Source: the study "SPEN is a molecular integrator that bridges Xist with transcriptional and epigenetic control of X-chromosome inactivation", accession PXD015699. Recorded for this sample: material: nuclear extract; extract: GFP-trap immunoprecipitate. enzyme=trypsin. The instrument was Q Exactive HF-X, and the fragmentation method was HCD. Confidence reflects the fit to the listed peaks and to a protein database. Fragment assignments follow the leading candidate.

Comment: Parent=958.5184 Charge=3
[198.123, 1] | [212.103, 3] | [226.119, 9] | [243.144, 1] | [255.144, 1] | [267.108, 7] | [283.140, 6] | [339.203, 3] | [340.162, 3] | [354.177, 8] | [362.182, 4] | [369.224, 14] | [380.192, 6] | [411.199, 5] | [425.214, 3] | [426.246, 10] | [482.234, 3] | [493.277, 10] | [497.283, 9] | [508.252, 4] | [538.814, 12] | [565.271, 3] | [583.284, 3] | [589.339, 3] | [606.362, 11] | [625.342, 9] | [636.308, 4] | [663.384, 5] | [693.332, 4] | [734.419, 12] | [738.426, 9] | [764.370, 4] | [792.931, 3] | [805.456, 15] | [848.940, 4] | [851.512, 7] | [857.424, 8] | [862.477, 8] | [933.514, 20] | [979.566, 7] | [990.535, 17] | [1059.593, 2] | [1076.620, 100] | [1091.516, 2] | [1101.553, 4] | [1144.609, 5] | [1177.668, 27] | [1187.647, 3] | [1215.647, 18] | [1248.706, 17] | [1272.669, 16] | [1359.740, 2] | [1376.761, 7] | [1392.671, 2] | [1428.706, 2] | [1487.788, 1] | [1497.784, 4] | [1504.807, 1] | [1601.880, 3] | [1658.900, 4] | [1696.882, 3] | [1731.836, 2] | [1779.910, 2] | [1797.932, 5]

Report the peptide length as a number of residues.
A total of 31 residues.

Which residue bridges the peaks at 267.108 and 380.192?
A gap of 113.084 fits leucine or isoleucine (L/I), residue mass 113.084.

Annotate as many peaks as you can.
int. PQ-CO = 198.123, int. GPG = 212.103, int. PQ = 226.119, y(2)-NH3 = 255.144, b(2) = 267.108, int. GPQ = 283.140, int. PGAL = 339.203, int. PQQ = 354.177, b(3)-H2O = 362.182, y(3) = 369.224, b(3) = 380.192, int. GPQQ = 411.199, int. PQQA = 425.214, y(4) = 426.246, b(4) = 493.277, y(5) = 497.283, int. PGAGPQ = 508.252, y(11)^2 = 538.814, y(12)^2 = 589.339, b(5) = 606.362, y(6) = 625.342, b(6) = 663.384, b(7) = 734.419, y(7) = 738.426, y(16)-NH3^2 = 792.931, b(8) = 805.456, b(19)^2 = 848.940, y(8) = 851.512, b(9) = 862.477, b(10) = 933.514, y(10) = 979.566, b(11) = 990.535, y(11)-NH3 = 1059.593, y(11) = 1076.620, b(13) = 1144.609, y(12) = 1177.668, a(14) = 1187.647, b(14) = 1215.647, y(13) = 1248.706, b(15) = 1272.669, y(14)-NH3 = 1359.740, y(14) = 1376.761, y(15)-NH3 = 1487.788, b(17) = 1497.784, y(16) = 1601.880, y(17) = 1658.900, b(19) = 1696.882, b(20)-H2O = 1779.910, b(20) = 1797.932

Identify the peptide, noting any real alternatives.
1. HELLLGAAGAGPGAGPQQATPGALLQAGPPR - almost certain

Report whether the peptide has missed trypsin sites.
No, none.

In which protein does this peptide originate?
U5 small nuclear ribonucleoprotein 40 kDa protein (Snrnp40, Q6PE01), residues 22 to 52.

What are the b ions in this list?
b2, b3, b4, b5, b6, b7, b8, b9, b10, b11, b13, b14, b15, b17, b19 and b20.